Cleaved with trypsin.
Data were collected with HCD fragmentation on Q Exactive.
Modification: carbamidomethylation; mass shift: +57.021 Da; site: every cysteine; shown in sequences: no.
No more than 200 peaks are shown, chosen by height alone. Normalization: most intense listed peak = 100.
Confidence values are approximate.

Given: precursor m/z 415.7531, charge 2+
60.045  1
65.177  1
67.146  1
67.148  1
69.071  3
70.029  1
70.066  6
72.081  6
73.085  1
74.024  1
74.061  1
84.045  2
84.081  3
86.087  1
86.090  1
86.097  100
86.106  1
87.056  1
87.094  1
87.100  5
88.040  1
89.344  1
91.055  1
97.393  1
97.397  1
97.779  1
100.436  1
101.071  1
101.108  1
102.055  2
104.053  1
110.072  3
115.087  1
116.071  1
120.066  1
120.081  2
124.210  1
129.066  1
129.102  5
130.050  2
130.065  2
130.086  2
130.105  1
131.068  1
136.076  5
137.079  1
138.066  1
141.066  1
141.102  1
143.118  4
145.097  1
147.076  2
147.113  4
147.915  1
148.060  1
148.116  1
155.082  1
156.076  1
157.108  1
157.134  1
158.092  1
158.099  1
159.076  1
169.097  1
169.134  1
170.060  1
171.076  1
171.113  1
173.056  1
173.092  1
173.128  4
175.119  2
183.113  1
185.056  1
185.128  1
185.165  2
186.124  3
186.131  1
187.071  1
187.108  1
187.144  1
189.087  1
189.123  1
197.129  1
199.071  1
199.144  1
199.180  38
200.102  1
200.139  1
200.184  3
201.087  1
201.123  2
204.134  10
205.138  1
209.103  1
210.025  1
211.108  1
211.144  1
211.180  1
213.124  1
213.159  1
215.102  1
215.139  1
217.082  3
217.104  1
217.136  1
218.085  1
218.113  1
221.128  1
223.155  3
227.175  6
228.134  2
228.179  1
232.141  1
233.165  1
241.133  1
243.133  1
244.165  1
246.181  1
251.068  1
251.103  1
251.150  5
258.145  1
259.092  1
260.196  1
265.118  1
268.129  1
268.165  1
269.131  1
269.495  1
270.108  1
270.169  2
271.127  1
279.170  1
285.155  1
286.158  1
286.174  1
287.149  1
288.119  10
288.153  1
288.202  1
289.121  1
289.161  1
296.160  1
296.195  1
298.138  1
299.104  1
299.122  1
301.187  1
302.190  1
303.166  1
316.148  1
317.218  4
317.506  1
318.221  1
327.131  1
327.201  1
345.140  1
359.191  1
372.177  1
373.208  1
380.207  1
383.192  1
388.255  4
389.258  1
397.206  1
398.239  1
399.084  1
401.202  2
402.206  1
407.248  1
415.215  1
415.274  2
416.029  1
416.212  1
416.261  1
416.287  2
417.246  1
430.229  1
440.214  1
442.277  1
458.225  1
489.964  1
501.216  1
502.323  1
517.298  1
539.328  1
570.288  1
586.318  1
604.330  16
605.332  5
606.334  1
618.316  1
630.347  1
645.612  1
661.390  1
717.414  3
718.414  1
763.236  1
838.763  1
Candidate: LLSEQLK (0.50); else LLSEAGLK (0.20); else LLSEAGIK (0.20)
Peak labels, assuming the first:
- 86.097: immonium L/I
- 199.180: a2
- 604.330: y5
- 227.175: b2
- 605.332: y5 iso1
- 129.102: y1-H2O
- 147.113: y1
- 388.255: y3
- 173.128: int. LS-CO
- 200.184: a2 iso1
- 84.081: immonium K-NH3
- 717.414: y6
- 217.082: int. SE
- 102.055: immonium E
- 84.045: immonium E-H2O
- 130.086: y1-NH3
- 201.123: int. LS
- 101.071: immonium Q
- 260.196: y2
- 517.298: y4
- 389.258: y3 iso1
- 718.414: y6 iso1
- 228.179: b2 iso1
- 458.225: int. LSEQ
- 60.045: immonium S
- 586.318: y5-H2O
- 183.113: int. LS-H2O
- 189.087: int. SE-CO
- 327.131: int. SEQ-H2O
- 345.140: int. SEQ
- 199.071: int. SE-H2O
- 148.116: y1 iso1
- 606.334: y5 iso2
- 101.108: immonium K
- 218.085: int. SE iso1
- 296.195: b3-H2O